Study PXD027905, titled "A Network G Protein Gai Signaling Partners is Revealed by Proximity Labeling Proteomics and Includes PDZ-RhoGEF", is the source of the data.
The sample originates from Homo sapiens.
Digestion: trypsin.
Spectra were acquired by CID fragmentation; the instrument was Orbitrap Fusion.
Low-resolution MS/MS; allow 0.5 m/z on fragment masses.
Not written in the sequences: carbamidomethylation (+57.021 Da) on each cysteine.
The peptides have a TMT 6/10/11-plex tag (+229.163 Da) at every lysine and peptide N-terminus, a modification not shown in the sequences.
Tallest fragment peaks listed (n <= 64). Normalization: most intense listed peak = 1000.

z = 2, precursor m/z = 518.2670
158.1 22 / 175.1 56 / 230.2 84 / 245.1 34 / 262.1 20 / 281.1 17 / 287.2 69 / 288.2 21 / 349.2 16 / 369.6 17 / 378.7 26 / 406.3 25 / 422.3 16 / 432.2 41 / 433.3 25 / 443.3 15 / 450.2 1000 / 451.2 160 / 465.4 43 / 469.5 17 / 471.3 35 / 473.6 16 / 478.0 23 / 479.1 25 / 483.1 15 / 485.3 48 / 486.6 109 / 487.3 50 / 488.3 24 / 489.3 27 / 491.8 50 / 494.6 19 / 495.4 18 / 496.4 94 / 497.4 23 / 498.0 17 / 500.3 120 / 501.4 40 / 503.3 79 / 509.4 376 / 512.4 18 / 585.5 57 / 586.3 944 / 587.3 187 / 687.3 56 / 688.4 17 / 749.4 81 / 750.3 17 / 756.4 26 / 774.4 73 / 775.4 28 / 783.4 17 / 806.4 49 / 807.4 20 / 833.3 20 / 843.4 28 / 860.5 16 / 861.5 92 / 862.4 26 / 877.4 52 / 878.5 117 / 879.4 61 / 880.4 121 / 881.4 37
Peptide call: GPSDTSSR
Reliability: 0.99
Runners-up: n/a
Theoretical neutral mass: 1034.5195 Da
Intensity explained: 67%
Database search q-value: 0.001
Protein match: Smoothelin (SMTN, P53814)
Position in protein: 385-392
Protein's organism: Homo sapiens
Matched peaks:
ion	m/z
y1-NH3	158.1
y1	175.1
y2-NH3	245.1
y2	262.1
b1	287.2
y3	349.2
y4-H2O	432.2
y4	450.2
y4 iso1	451.2
b3	471.3
precursor-H2O++	509.4
b4	586.3
b4 iso1	587.3
b5	687.3
b5 iso1	688.4
y7	749.4
y7 iso1	750.3
b6-H2O	756.4
b6	774.4
b6 iso1	775.4
b7-H2O	843.4
b7	861.5
b7 iso1	862.4